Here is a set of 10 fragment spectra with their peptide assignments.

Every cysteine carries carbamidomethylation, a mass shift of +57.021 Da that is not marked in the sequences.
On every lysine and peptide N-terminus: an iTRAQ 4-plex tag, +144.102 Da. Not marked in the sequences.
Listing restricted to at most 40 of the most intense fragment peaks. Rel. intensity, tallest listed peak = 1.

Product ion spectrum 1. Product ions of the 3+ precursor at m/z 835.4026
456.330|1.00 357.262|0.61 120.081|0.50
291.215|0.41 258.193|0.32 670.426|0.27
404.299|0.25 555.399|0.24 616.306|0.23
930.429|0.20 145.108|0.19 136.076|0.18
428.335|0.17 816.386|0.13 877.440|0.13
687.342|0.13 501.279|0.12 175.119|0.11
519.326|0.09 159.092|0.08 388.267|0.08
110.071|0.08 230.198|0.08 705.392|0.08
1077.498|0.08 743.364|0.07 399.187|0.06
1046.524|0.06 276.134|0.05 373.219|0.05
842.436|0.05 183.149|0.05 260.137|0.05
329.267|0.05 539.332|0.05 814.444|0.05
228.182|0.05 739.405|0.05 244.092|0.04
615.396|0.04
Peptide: DLQDAENFFQFQGDADDLK (prob. 0.99)
Intensity explained: 41%
Order not fixed by the main ion series: F9-Q12, G13-D14, A15-D16
Peak identities:
456.330|1.00 [unknown] 357.262|0.61 [unknown] 120.081|0.50 [immonium F]
291.215|0.41 [y1] 258.193|0.32 [unknown] 670.426|0.27 [unknown]
404.299|0.25 [y2] 555.399|0.24 [unknown] 616.306|0.23 [b4]
930.429|0.20 [b7] 145.108|0.19 [intact tag] 136.076|0.18 [unknown]
428.335|0.17 [unknown] 816.386|0.13 [b6] 877.440|0.13 [y7]
687.342|0.13 [b5] 501.279|0.12 [b3] 175.119|0.11 [unknown]
519.326|0.09 [y3] 159.092|0.08 [unknown] 388.267|0.08 [unknown]
110.071|0.08 [unknown] 230.198|0.08 [unknown] 705.392|0.08 [y5]
1077.498|0.08 [b8] 743.364|0.07 [unknown] 399.187|0.06 [unknown]
1046.524|0.06 [unknown] 276.134|0.05 [unknown] 373.219|0.05 [b2]
842.436|0.05 [unknown] 183.149|0.05 [unknown] 260.137|0.05 [b1]
329.267|0.05 [unknown] 539.332|0.05 [unknown] 814.444|0.05 [unknown]
228.182|0.05 [unknown] 739.405|0.05 [unknown] 244.092|0.04 [int. GDA]
615.396|0.04 [unknown]

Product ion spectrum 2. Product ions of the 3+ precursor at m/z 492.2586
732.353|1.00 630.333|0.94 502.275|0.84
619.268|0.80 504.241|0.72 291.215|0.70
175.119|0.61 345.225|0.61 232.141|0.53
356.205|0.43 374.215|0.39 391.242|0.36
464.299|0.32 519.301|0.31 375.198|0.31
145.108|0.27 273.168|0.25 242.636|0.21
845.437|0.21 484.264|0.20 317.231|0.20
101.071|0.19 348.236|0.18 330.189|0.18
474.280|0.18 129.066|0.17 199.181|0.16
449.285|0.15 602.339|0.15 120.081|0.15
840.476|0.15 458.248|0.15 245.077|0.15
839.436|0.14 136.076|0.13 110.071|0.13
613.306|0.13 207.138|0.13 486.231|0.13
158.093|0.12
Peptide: GATQQILDEAER (prob. 0.99)
Intensity explained: 61%
Order not fixed by the main ion series: G1-A2, A10-E11
Peak identities:
732.353|1.00 [y6] 630.333|0.94 [b5] 502.275|0.84 [b4]
619.268|0.80 [y5] 504.241|0.72 [y4] 291.215|0.70 [unknown]
175.119|0.61 [y1] 345.225|0.61 [unknown] 232.141|0.53 [unknown]
356.205|0.43 [b3-H2O] 374.215|0.39 [b3] 391.242|0.36 [unknown]
464.299|0.32 [unknown] 519.301|0.31 [unknown] 375.198|0.31 [y3]
145.108|0.27 [intact tag] 273.168|0.25 [b2] 242.636|0.21 [unknown]
845.437|0.21 [y7] 484.264|0.20 [b4-H2O] 317.231|0.20 [unknown]
101.071|0.19 [immonium Q] 348.236|0.18 [unknown] 330.189|0.18 [unknown]
474.280|0.18 [a4] 129.066|0.17 [unknown] 199.181|0.16 [unknown]
449.285|0.15 [unknown] 602.339|0.15 [a5] 120.081|0.15 [unknown]
840.476|0.15 [unknown] 458.248|0.15 [unknown] 245.077|0.15 [int. DE]
839.436|0.14 [unknown] 136.076|0.13 [unknown] 110.071|0.13 [unknown]
613.306|0.13 [b5-NH3] 207.138|0.13 [unknown] 486.231|0.13 [y4-H2O]
158.093|0.12 [y1-NH3]

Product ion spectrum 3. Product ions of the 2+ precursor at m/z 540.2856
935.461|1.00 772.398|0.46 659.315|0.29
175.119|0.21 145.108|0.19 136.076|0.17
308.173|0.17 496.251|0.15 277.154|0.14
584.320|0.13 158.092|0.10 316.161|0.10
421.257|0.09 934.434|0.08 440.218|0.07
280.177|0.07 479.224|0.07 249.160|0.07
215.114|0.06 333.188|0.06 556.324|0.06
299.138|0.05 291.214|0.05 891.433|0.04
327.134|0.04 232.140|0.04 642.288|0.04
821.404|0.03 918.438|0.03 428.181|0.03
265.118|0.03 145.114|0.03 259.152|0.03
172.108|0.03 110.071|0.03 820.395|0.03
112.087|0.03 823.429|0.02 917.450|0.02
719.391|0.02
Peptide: YLYYTGR (prob. 0.99)
Intensity explained: 67%
Order not fixed by the main ion series: none
Peak identities:
935.461|1.00 [unknown] 772.398|0.46 [y6] 659.315|0.29 [y5]
175.119|0.21 [y1] 145.108|0.19 [intact tag] 136.076|0.17 [immonium Y]
308.173|0.17 [b1] 496.251|0.15 [y4] 277.154|0.14 [int. LY]
584.320|0.13 [b3] 158.092|0.10 [y1-NH3] 316.161|0.10 [y3-NH3]
421.257|0.09 [b2] 934.434|0.08 [unknown] 440.218|0.07 [int. LYY]
280.177|0.07 [a1] 479.224|0.07 [y4-NH3] 249.160|0.07 [int. LY-CO]
215.114|0.06 [y2-NH3] 333.188|0.06 [y3] 556.324|0.06 [a3]
299.138|0.05 [int. YY-CO] 291.214|0.05 [unknown] 891.433|0.04 [unknown]
327.134|0.04 [int. YY] 232.140|0.04 [y2] 642.288|0.04 [y5-NH3]
821.404|0.03 [unknown] 918.438|0.03 [unknown] 428.181|0.03 [int. YYT]
265.118|0.03 [int. YT] 145.114|0.03 [unknown] 259.152|0.03 [unknown]
172.108|0.03 [unknown] 110.071|0.03 [unknown] 820.395|0.03 [unknown]
112.087|0.03 [immonium R-NH3] 823.429|0.02 [unknown] 917.450|0.02 [unknown]
719.391|0.02 [unknown]

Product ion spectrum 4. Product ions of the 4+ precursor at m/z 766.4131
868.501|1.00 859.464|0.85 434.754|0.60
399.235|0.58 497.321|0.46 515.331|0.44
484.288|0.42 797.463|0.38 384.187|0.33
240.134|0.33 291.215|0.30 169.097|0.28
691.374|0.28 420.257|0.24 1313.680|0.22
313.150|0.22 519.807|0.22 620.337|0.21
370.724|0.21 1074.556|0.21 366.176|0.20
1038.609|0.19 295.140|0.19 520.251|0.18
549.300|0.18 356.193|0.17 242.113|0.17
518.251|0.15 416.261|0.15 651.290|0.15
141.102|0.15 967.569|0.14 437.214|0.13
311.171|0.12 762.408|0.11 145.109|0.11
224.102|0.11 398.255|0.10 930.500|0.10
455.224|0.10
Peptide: LASVPAGGAVAVSAAPGSAAPAAGSAPAAAEEK (prob. 0.99)
Intensity explained: 70%
Order not fixed by the main ion series: L1-S3, P5-G8, V12-A20, P21-A23, G24-S25
Peak identities:
868.501|1.00 [b9] 859.464|0.85 [y7] 434.754|0.60 [unknown]
399.235|0.58 [unknown] 497.321|0.46 [b4-H2O] 515.331|0.44 [b4]
484.288|0.42 [unknown] 797.463|0.38 [b8] 384.187|0.33 [int. PGSAA]
240.134|0.33 [int. AAP] 291.215|0.30 [y1] 169.097|0.28 [int. PA]
691.374|0.28 [y5] 420.257|0.24 [y2] 1313.680|0.22 [y13]
313.150|0.22 [int. APGS] 519.807|0.22 [unknown] 620.337|0.21 [y4]
370.724|0.21 [unknown] 1074.556|0.21 [y10] 366.176|0.20 [unknown]
1038.609|0.19 [b11] 295.140|0.19 [unknown] 520.251|0.18 [unknown]
549.300|0.18 [y3] 356.193|0.17 [unknown] 242.113|0.17 [int. PGS]
518.251|0.15 [unknown] 416.261|0.15 [b3] 651.290|0.15 [unknown]
141.102|0.15 [int. PA-CO] 967.569|0.14 [b10] 437.214|0.13 [unknown]
311.171|0.12 [int. AAPA] 762.408|0.11 [y6] 145.109|0.11 [intact tag]
224.102|0.11 [int. PGS-H2O] 398.255|0.10 [b3-H2O] 930.500|0.10 [y8]
455.224|0.10 [int. PAAGSA]

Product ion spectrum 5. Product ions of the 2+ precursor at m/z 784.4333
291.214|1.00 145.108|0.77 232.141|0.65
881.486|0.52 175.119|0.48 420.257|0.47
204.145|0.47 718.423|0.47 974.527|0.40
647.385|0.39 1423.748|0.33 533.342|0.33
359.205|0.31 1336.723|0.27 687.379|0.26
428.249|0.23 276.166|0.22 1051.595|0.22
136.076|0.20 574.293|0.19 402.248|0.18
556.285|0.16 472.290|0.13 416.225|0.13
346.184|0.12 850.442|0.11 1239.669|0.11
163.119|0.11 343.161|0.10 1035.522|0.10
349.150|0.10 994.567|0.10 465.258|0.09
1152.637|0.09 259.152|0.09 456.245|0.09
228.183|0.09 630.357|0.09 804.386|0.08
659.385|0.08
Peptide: SPSTGLYANLEK (prob. 0.99)
Intensity explained: 74%
Order not fixed by the main ion series: none
Peak identities:
291.214|1.00 [y1] 145.108|0.77 [intact tag] 232.141|0.65 [b1]
881.486|0.52 [y6] 175.119|0.48 [unknown] 420.257|0.47 [y2]
204.145|0.47 [a1] 718.423|0.47 [y5] 974.527|0.40 [unknown]
647.385|0.39 [y4] 1423.748|0.33 [unknown] 533.342|0.33 [y3]
359.205|0.31 [unknown] 1336.723|0.27 [y11] 687.379|0.26 [b6]
428.249|0.23 [unknown] 276.166|0.22 [unknown] 1051.595|0.22 [y8]
136.076|0.20 [immonium Y] 574.293|0.19 [b5] 402.248|0.18 [y2-H2O]
556.285|0.16 [b5-H2O] 472.290|0.13 [unknown] 416.225|0.13 [b3]
346.184|0.12 [unknown] 850.442|0.11 [b7] 1239.669|0.11 [y10]
163.119|0.11 [unknown] 343.161|0.10 [int. PSTG] 1035.522|0.10 [b9]
349.150|0.10 [int. YAN] 994.567|0.10 [y7] 465.258|0.09 [unknown]
1152.637|0.09 [y9] 259.152|0.09 [unknown] 456.245|0.09 [int. PSTGL]
228.183|0.09 [unknown] 630.357|0.09 [y4-NH3] 804.386|0.08 [unknown]
659.385|0.08 [a6]

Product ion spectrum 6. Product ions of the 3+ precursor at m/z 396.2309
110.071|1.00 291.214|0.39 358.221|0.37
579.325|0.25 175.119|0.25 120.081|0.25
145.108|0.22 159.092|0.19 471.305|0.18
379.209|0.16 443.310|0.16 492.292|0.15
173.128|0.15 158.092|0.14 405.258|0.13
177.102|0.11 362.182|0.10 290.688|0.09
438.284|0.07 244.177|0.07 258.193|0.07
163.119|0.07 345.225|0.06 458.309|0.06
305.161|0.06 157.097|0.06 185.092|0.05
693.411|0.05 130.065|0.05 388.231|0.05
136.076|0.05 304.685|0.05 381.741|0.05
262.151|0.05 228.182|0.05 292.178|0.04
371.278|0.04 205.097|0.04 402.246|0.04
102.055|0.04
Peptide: VNIHSIGFR (prob. 0.99)
Intensity explained: 65%
Order not fixed by the main ion series: G7-F8
Peak identities:
110.071|1.00 [immonium H] 291.214|0.39 [unknown] 358.221|0.37 [b2]
579.325|0.25 [y5] 175.119|0.25 [y1] 120.081|0.25 [immonium F]
145.108|0.22 [intact tag] 159.092|0.19 [unknown] 471.305|0.18 [b3]
379.209|0.16 [y3] 443.310|0.16 [a3] 492.292|0.15 [y4]
173.128|0.15 [unknown] 158.092|0.14 [y1-NH3] 405.258|0.13 [unknown]
177.102|0.11 [int. GF-CO] 362.182|0.10 [y3-NH3] 290.688|0.09 [unknown]
438.284|0.07 [unknown] 244.177|0.07 [b1] 258.193|0.07 [unknown]
163.119|0.07 [unknown] 345.225|0.06 [unknown] 458.309|0.06 [unknown]
305.161|0.06 [y2-NH3] 157.097|0.06 [unknown] 185.092|0.05 [unknown]
693.411|0.05 [unknown] 130.065|0.05 [unknown] 388.231|0.05 [unknown]
136.076|0.05 [unknown] 304.685|0.05 [b4++] 381.741|0.05 [unknown]
262.151|0.05 [unknown] 228.182|0.05 [unknown] 292.178|0.04 [unknown]
371.278|0.04 [unknown] 205.097|0.04 [int. GF] 402.246|0.04 [unknown]
102.055|0.04 [unknown]

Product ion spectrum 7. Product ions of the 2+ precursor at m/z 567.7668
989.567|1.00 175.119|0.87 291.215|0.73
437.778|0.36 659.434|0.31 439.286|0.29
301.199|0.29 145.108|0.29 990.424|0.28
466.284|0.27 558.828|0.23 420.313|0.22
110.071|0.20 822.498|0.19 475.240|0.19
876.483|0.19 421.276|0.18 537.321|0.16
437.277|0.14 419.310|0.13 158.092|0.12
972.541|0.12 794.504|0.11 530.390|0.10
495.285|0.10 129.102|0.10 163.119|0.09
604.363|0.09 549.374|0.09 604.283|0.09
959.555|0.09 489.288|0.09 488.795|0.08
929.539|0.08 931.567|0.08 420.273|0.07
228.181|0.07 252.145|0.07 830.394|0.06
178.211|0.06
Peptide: CQGGMNPAR (prob. 0.90)
Intensity explained: 16%
Order not fixed by the main ion series: Q2-A8
Peak identities:
989.567|1.00 [unknown] 175.119|0.87 [y1] 291.215|0.73 [unknown]
437.778|0.36 [unknown] 659.434|0.31 [unknown] 439.286|0.29 [unknown]
301.199|0.29 [unknown] 145.108|0.29 [intact tag] 990.424|0.28 [unknown]
466.284|0.27 [unknown] 558.828|0.23 [unknown] 420.313|0.22 [unknown]
110.071|0.20 [unknown] 822.498|0.19 [unknown] 475.240|0.19 [unknown]
876.483|0.19 [unknown] 421.276|0.18 [unknown] 537.321|0.16 [unknown]
437.277|0.14 [unknown] 419.310|0.13 [unknown] 158.092|0.12 [y1-NH3]
972.541|0.12 [unknown] 794.504|0.11 [unknown] 530.390|0.10 [unknown]
495.285|0.10 [unknown] 129.102|0.10 [unknown] 163.119|0.09 [unknown]
604.363|0.09 [unknown] 549.374|0.09 [unknown] 604.283|0.09 [unknown]
959.555|0.09 [unknown] 489.288|0.09 [unknown] 488.795|0.08 [unknown]
929.539|0.08 [unknown] 931.567|0.08 [unknown] 420.273|0.07 [unknown]
228.181|0.07 [unknown] 252.145|0.07 [unknown] 830.394|0.06 [y8]
178.211|0.06 [unknown]

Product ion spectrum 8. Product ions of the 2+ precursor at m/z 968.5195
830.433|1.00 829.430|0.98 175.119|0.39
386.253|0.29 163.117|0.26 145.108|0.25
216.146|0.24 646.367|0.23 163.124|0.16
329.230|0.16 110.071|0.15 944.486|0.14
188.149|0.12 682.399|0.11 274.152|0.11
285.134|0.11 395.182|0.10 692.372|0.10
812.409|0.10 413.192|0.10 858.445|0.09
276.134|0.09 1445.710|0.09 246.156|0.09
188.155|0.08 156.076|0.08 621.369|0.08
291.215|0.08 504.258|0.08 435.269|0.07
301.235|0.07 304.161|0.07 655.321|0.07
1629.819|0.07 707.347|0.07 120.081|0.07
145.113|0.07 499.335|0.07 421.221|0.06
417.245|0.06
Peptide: EFTQGVKPDWTIAR (prob. 0.90)
Intensity explained: 22%
Order not fixed by the main ion series: T3-G5, V6-K7, P8-D9, W10-I12
Peak identities:
830.433|1.00 [unknown] 829.430|0.98 [unknown] 175.119|0.39 [y1]
386.253|0.29 [unknown] 163.117|0.26 [unknown] 145.108|0.25 [intact tag]
216.146|0.24 [unknown] 646.367|0.23 [y5] 163.124|0.16 [unknown]
329.230|0.16 [unknown] 110.071|0.15 [unknown] 944.486|0.14 [unknown]
188.149|0.12 [unknown] 682.399|0.11 [unknown] 274.152|0.11 [b1]
285.134|0.11 [unknown] 395.182|0.10 [unknown] 692.372|0.10 [unknown]
812.409|0.10 [unknown] 413.192|0.10 [unknown] 858.445|0.09 [y7]
276.134|0.09 [unknown] 1445.710|0.09 [unknown] 246.156|0.09 [y2]
188.155|0.08 [unknown] 156.076|0.08 [unknown] 621.369|0.08 [unknown]
291.215|0.08 [unknown] 504.258|0.08 [b3-H2O] 435.269|0.07 [unknown]
301.235|0.07 [unknown] 304.161|0.07 [unknown] 655.321|0.07 [unknown]
1629.819|0.07 [unknown] 707.347|0.07 [b5] 120.081|0.07 [immonium F]
145.113|0.07 [unknown] 499.335|0.07 [unknown] 421.221|0.06 [b2]
417.245|0.06 [unknown]

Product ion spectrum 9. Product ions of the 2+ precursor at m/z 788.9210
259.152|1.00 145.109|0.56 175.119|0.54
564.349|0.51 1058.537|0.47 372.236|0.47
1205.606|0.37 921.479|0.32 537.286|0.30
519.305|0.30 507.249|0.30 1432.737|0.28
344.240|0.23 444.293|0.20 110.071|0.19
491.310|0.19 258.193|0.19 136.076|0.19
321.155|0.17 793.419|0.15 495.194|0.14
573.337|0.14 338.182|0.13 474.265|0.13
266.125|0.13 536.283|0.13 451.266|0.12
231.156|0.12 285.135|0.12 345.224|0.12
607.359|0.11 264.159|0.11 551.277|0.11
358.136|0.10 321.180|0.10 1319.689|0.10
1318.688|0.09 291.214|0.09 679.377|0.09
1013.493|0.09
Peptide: NIFHQNDIIYR (prob. 0.99)
Intensity explained: 78%
Order not fixed by the main ion series: none
Peak identities:
259.152|1.00 [b1] 145.109|0.56 [intact tag] 175.119|0.54 [y1]
564.349|0.51 [y4] 1058.537|0.47 [y8] 372.236|0.47 [b2]
1205.606|0.37 [y9] 921.479|0.32 [y7] 537.286|0.30 [unknown]
519.305|0.30 [b3] 507.249|0.30 [b7++] 1432.737|0.28 [unknown]
344.240|0.23 [a2] 444.293|0.20 [unknown] 110.071|0.19 [immonium H]
491.310|0.19 [a3] 258.193|0.19 [unknown] 136.076|0.19 [immonium Y]
321.155|0.17 [y2-NH3] 793.419|0.15 [y6] 495.194|0.14 [int. HQND]
573.337|0.14 [unknown] 338.182|0.13 [y2] 474.265|0.13 [unknown]
266.125|0.13 [int. HQ] 536.283|0.13 [unknown] 451.266|0.12 [y3]
231.156|0.12 [a1] 285.135|0.12 [int. FH] 345.224|0.12 [unknown]
607.359|0.11 [unknown] 264.159|0.11 [unknown] 551.277|0.11 [unknown]
358.136|0.10 [int. QND] 321.180|0.10 [unknown] 1319.689|0.10 [y10 isotope]
1318.688|0.09 [y10] 291.214|0.09 [unknown] 679.377|0.09 [y5]
1013.493|0.09 [b7]

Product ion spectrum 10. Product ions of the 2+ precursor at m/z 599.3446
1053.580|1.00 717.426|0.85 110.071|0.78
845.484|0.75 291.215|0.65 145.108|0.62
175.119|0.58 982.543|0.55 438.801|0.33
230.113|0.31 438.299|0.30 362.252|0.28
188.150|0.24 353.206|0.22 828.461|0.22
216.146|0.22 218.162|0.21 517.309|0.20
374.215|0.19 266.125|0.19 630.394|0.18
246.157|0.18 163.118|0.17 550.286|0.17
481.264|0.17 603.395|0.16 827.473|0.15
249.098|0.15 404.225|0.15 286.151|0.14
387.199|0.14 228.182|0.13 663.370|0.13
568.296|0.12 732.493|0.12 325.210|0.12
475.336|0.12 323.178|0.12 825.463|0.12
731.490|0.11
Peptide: AHQSILTQR (prob. 0.99)
Intensity explained: 62%
Order not fixed by the main ion series: T7-Q8
Peak identities:
1053.580|1.00 [unknown] 717.426|0.85 [y6] 110.071|0.78 [immonium H]
845.484|0.75 [y7] 291.215|0.65 [unknown] 145.108|0.62 [intact tag]
175.119|0.58 [y1] 982.543|0.55 [y8] 438.801|0.33 [unknown]
230.113|0.31 [int. TQ] 438.299|0.30 [unknown] 362.252|0.28 [unknown]
188.150|0.24 [a1] 353.206|0.22 [b2] 828.461|0.22 [y7-NH3]
216.146|0.22 [b1] 218.162|0.21 [unknown] 517.309|0.20 [y4]
374.215|0.19 [unknown] 266.125|0.19 [int. HQ] 630.394|0.18 [y5]
246.157|0.18 [unknown] 163.118|0.17 [unknown] 550.286|0.17 [b4-H2O]
481.264|0.17 [b3] 603.395|0.16 [unknown] 827.473|0.15 [y7-H2O]
249.098|0.15 [unknown] 404.225|0.15 [y3] 286.151|0.14 [y2-NH3]
387.199|0.14 [y3-NH3] 228.182|0.13 [unknown] 663.370|0.13 [b5-H2O]
568.296|0.12 [b4] 732.493|0.12 [unknown] 325.210|0.12 [a2]
475.336|0.12 [unknown] 323.178|0.12 [unknown] 825.463|0.12 [unknown]
731.490|0.11 [unknown]

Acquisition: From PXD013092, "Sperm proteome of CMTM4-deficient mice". Sample species: Mus musculus. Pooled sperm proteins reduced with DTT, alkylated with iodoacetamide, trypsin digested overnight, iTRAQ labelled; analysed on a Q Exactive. Experimental condition: material: sperm; itraq mix: Cmtm4 knockout and wild type. Proteolysis: trypsin. The instrument used was Q Exactive.